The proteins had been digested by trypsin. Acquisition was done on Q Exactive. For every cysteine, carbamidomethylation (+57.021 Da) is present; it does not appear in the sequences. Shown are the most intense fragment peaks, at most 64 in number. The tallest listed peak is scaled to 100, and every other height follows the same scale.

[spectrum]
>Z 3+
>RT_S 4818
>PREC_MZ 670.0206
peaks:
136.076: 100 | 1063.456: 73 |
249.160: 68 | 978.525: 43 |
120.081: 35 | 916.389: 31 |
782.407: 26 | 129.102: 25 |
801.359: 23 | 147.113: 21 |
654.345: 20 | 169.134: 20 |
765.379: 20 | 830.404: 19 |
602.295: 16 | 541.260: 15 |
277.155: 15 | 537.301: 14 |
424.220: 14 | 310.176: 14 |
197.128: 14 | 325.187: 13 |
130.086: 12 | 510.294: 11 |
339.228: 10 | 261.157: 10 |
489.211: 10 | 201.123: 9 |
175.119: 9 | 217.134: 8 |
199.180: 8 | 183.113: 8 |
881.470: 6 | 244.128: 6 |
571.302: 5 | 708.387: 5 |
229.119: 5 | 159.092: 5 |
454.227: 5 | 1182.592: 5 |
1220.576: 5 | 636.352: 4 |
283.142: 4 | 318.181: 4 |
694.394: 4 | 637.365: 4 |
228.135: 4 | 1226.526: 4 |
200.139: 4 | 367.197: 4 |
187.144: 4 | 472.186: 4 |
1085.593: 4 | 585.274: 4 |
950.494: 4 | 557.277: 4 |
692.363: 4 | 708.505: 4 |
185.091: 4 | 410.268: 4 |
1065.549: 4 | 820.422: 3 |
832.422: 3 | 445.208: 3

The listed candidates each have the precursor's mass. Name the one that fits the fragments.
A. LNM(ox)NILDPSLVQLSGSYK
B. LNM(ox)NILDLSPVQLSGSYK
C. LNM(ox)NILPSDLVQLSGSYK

Candidate B, LNM(ox)NILDLSPVQLSGSYK. The counts of b and y ions that match are 11 for A, 13 for B and 10 for C.

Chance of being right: 99%
Peak assignments: y1 147.113; y2 310.176; y4 454.227; y5 541.260; y6 654.345; y7 782.407; y8 881.470; y9 978.525; y10 1065.549; b2 228.135; b4 489.211; b5 602.295; b7 830.404; y1-H2O 129.102; y1-NH3 130.086; y7-NH3 765.379; b4-NH3 472.186; b5-NH3 585.274; a2 200.139; int(PVQ) 325.187; immonium Y 136.076
Apparently also in the isolation window: LYFDMCSLYK (2+), giving b2 277.155; b3 424.220; y4 510.294; y6 801.359; y7 916.389; y8 1063.456; y9 1226.526